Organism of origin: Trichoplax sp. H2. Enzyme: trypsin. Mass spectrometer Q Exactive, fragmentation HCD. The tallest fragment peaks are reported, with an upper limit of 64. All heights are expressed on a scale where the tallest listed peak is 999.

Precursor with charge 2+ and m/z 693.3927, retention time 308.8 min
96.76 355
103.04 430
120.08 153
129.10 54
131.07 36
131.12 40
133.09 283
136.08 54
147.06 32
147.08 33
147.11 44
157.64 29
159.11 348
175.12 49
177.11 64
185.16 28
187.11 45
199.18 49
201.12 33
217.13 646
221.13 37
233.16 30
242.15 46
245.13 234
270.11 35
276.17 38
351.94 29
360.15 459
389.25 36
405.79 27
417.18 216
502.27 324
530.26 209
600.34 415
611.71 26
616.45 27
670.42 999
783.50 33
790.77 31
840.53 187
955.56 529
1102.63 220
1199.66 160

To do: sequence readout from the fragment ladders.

Precursor: m/z 693.3927; charge: 2+; neutral mass: 1384.771 Da.

y series read C-terminus first; origin at water plus a proton (19.018):
y1 175.12: +156.10 = R
y2 276.17: +101.05 = T
y3 389.25: +113.08 = L/I
y 670.42: +281.17 = unidentified residues
y 783.50: +113.08 = L/I
y 840.53: +57.03 = G
y 955.56: +115.03 = D
y 1102.63: +147.07 = F
y 1199.66: +97.03 = P
From: last y ion; to: whole peptide (MH+); difference: 186.12 = a gap that could be S + V

Result: [gap 186.12]PFDGL[gap 281.17]LTR, incomplete where a mass is shown. L = Leu or Ile.

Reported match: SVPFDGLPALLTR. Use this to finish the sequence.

186.12: SV, 186.100 by calculation
281.17: PAL, 281.174 by calculation
Peptide mass: 1384.771 Da (calculated).

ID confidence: confident
Matched peaks: 670.42: y6, 217.13: PF-CO internal, 955.56: y9, 360.15: PFD internal, 600.34: y11++, 159.11: a2, 245.13: PF internal, 1102.63: y10, 417.18: PFDG internal, 530.26: PFDGL internal, 840.53: y8, 1199.66: y11, 120.08: immonium F, 175.12: y1, 187.11: b2, 276.17: y2, 389.25: y3, 783.50: y7